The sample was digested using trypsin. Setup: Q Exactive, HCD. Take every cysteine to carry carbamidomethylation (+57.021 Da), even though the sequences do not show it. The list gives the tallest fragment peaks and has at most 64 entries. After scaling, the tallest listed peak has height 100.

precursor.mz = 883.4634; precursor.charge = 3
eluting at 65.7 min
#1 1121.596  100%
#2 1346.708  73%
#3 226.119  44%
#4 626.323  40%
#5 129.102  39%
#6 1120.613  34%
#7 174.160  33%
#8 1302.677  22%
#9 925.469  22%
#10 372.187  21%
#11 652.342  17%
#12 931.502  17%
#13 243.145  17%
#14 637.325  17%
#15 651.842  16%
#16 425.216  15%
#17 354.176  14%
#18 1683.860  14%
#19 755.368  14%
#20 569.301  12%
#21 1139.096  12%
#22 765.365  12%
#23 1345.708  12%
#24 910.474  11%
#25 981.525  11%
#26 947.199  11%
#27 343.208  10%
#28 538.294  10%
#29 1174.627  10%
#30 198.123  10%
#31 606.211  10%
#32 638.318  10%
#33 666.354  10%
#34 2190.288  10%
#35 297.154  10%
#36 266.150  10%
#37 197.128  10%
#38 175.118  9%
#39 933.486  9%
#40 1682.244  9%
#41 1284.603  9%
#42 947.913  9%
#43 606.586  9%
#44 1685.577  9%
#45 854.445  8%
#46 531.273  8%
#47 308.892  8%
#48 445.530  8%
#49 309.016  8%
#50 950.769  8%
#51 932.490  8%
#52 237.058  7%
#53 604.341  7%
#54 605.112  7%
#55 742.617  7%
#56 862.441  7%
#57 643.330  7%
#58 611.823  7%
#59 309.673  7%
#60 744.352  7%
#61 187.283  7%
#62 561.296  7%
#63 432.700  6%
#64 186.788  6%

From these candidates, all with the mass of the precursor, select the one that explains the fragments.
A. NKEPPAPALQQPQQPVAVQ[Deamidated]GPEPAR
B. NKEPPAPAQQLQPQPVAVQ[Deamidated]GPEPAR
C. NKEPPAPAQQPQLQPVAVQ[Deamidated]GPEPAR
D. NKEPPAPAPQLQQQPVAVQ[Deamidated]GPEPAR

B, i.e. NKEPPAPAQQLQPQPVAVQ[Deamidated]GPEPAR. Matched b and y ions stand at 14 for A, 19 for B, 15 for C and 13 for D.

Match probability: 99%
Fragment matches:
175.118: y1
197.128: internal-PV
226.119: b2-NH3
243.145: b2
266.150: internal-PPA
297.154: internal-PAQ
343.208: y3
354.176: b3-H2O
372.187: b3
425.216: internal-PAQQ
531.273: b10^2
538.294: internal-PAQQL
561.296: y11^2
569.301: y5
626.323: y6
637.325: b6
643.330: b12-NH3^2
651.842: b12^2
652.342: b12^2+i
666.354: internal-PAQQLQ
755.368: y7
854.445: y8
925.469: y9
933.486: b9
1121.596: y11
1139.096: y22^2
1174.627: b11
1302.677: b12
1346.708: y13